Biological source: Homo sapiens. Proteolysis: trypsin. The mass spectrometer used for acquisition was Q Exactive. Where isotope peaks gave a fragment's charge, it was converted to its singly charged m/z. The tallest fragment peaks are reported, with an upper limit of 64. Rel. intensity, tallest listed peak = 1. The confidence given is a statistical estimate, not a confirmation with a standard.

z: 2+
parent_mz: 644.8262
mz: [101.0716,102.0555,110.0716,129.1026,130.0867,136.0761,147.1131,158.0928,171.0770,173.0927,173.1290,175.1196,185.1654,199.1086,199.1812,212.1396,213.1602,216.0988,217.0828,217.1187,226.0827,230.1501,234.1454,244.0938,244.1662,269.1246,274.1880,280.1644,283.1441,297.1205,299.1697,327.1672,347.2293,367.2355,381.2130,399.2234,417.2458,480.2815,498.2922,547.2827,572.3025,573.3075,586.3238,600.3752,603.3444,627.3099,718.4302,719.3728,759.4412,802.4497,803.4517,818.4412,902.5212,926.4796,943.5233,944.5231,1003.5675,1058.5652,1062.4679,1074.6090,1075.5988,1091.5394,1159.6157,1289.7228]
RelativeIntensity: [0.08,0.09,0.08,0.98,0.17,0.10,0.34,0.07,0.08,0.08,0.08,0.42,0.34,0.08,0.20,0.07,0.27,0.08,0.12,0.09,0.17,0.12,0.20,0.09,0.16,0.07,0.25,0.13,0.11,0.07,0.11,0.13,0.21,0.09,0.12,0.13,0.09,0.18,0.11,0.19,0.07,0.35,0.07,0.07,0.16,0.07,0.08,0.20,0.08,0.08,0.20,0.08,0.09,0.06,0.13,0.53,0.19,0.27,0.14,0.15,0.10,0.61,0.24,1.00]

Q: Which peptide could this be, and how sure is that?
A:
1) ENATNGVQQLSK (confidence 0.99)

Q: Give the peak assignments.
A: 129.1026: y1-H2O, 147.1131: y1, 1159.6157: y11, 347.2293: y3, 234.1454: y2, 226.0827: b2-H2O, 130.0867: y1-NH3, 603.3444: y5, 244.0938: b2, 217.1187: y2-NH3, 102.0555: a1, 101.0716: imm Q, 216.0988: a2, 759.4412: y7, 297.1205: b3-H2O, 586.3238: y5-NH3

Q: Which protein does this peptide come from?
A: Chromodomain-helicase-DNA-binding protein 7 (CHD7, Q9P2D1), residues 1446 to 1457.